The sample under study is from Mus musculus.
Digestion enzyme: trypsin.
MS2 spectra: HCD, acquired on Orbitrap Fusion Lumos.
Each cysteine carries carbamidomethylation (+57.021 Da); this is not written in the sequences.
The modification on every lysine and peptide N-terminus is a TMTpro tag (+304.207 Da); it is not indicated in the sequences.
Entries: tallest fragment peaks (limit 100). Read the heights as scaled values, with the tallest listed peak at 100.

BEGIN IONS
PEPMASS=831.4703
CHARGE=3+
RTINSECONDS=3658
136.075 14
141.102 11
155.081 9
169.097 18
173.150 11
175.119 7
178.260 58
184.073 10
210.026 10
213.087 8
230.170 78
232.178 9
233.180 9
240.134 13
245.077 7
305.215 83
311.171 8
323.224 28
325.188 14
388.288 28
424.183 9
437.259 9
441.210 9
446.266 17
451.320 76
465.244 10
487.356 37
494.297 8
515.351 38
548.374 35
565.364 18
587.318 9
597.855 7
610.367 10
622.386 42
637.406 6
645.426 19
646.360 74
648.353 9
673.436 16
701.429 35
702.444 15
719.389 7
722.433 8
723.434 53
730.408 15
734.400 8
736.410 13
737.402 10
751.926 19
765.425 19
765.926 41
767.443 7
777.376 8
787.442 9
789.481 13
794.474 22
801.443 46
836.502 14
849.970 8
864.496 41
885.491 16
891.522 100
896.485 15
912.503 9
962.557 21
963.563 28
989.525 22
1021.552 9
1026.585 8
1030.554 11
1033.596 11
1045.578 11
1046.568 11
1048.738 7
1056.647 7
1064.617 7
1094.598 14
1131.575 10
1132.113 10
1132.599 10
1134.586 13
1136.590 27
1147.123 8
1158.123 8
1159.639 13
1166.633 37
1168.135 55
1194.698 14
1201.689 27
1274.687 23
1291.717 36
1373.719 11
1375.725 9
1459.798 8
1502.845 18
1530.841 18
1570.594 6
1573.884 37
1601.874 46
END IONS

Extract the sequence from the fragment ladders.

The precursor at m/z 831.4703, charge 3+, has a neutral mass of 2491.389 Da.

The y ladder begins at 19.018 (water plus a proton) and is read from the C-terminus:
y1 451.320: +432.302 = K(+304.21)
y2 565.364: +114.044 = N
y3 622.386: +57.022 = G
y4 723.434: +101.048 = T
y5 794.474: +71.040 = A
y6 891.522: +97.048 = P
y7 962.557: +71.035 = A
y8 1033.596: +71.039 = A
y10 1201.689: +168.093 = maybe A + P; order not shown
The gap from the last y ion to the whole peptide (MH+) is 1290.71, which corresponds to residues left unassigned

The b ladder begins at 1.007 (a proton) and is read from the N-terminus:
b2 515.351: +514.344 = maybe L/I + P, after taking off the terminal +304.21; order not shown
b3 701.429: +186.078 = W
b4 864.496: +163.067 = Y
b5 963.563: +99.067 = V
b(n) 1291.717: +328.154 = residues left unassigned
b(n) 1459.798: +168.081 = maybe A + P; order not shown
b(n) 1530.841: +71.043 = A
b(n) 1601.874: +71.033 = A

Together the steps give {514.344}WYV{328.154}{168.081}AAPATGNK, with each open stretch written as its mass.

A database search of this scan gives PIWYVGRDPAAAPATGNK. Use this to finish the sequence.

- [+304.2071]-PI: calculated 514.344, observed 514.344
- GRD: calculated 328.150, observed 328.154
- PA: calculated 168.090, observed 168.081
Whole peptide: calculated 2491.383 Da, measured 2491.389.

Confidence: 0.99
Interpreted peaks: y1 +K at 451.320 | y2 +N at 565.364 | y3 +G at 622.386 | y4 +T at 723.434 | y5 +A at 794.474 | y6 +P at 891.522 | y6(2+) at 446.266 | y7 +A at 962.557 | y8 +A at 1033.596 | y10 +PA at 1201.689 | y13(2+) +GRD at 765.425 | y15(2+) +YV at 896.485 | y16(2+) +W at 989.525 | b2 +PI at 515.351 | b3 +W at 701.429 | b4 +Y at 864.496 | b5 +V at 963.563 | b8 +GRD at 1291.717 | b8(2+) at 646.360 | b10 +PA at 1459.798 | b10(2+) at 730.408 | b11 +A at 1530.841 | b11(2+) at 765.926 | b12 +A at 1601.874 | b12(2+) at 801.443 | b13(2+) +P at 849.970 | b14(2+) +A at 885.491 | b17(2+) +TGN at 1021.552 | y6-18(2+) at 437.259 | b8-17 at 1274.687 | a2 at 487.356 | a3 at 673.436 | a4 at 836.502 | a11 at 1502.845 | a12 at 1573.884 | internal-PA-28 at 141.102 | internal-PA at 169.097 | internal-DP at 213.087 | internal-PAA at 240.134 | internal-PAAA at 311.171 | internal-PATGN at 441.210 | immonium Y at 136.075 | intact tag at 305.215